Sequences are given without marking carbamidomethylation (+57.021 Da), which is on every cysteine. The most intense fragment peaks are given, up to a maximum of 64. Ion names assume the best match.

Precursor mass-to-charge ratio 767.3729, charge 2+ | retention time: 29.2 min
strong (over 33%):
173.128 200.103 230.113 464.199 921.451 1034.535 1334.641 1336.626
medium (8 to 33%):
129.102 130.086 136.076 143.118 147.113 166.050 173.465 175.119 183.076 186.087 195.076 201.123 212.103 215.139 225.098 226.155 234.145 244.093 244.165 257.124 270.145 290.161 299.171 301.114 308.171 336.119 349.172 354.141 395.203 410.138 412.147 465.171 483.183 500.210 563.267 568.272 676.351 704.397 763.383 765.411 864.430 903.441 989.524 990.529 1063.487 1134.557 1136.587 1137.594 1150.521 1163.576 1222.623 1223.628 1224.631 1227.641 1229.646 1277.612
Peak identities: y1+ (147.113); y2+ (234.145); y3+ (349.172); y4+ (464.199); y5+ (563.267); y6+ (676.351); y7+ (763.383); y8+ (864.430); y9+ (921.451); y10+ (1034.535); y11+ (1163.576); y12+ (1277.612); y13+ (1334.641); b2+ (200.103); b3+ (257.124); b5+ (500.210); y1-H2O+ (129.102); y1-NH3+ (130.086); y9-H2O+ (903.441); b2-NH3+ (183.076); b4-NH3+ (354.141); b5-NH3+ (483.183); internal-SL-CO (173.128); internal-QG (186.087); internal-SL (201.123); internal-NE (244.093); internal-GNE (301.114)
ID: AQGNEIGTSLVDDSK [0.99]
Molecular formula: C62H104N18O27; Calculated mass: 1532.7318 Da; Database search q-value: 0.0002

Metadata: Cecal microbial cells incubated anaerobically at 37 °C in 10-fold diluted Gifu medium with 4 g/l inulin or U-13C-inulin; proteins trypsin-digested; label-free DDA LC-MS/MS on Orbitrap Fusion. Proteolysis: trypsin. Spectra were acquired by HCD fragmentation; the instrument was Orbitrap Fusion.